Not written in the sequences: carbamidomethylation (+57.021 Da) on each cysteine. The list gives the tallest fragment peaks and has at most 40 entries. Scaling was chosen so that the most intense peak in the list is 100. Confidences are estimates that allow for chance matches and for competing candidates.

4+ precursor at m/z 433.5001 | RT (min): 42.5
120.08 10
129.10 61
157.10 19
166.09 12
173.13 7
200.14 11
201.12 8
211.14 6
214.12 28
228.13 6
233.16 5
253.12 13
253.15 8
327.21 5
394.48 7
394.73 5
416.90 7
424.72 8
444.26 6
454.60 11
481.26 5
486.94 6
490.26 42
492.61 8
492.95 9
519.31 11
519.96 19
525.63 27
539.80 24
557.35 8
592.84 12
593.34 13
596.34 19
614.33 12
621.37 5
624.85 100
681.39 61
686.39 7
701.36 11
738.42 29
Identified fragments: 490.26 = y7²⁺ | 539.80 = y8²⁺ | 596.34 = y9²⁺ | 624.85 = y10²⁺ | 416.90 = y10³⁺ | 681.39 = y11²⁺ | 454.60 = y11³⁺ | 738.42 = y12²⁺ | 492.61 = y12³⁺ | 525.63 = y13³⁺ | 394.48 = y13⁴⁺ | 157.10 = b2 | 481.26 = y7-H2O²⁺ | 129.10 = a2 | 200.14 = NL-CO internal | 214.12 = VN internal | 228.13 = NL internal | 394.73 = y13⁴⁺ iso1 | 492.95 = y12³⁺ iso1
Interpretation: GVVNLGLVPRHDWLR (0.99)
Mass error: -1.6 ppm
Share of listed intensity explained: 71%
Order not fixed by the main ion series: G1-V2, P9-R15

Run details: The sample: run type: standard. The technique used to fragment the peptides was HCD. Origin: chemical peptide synthesis.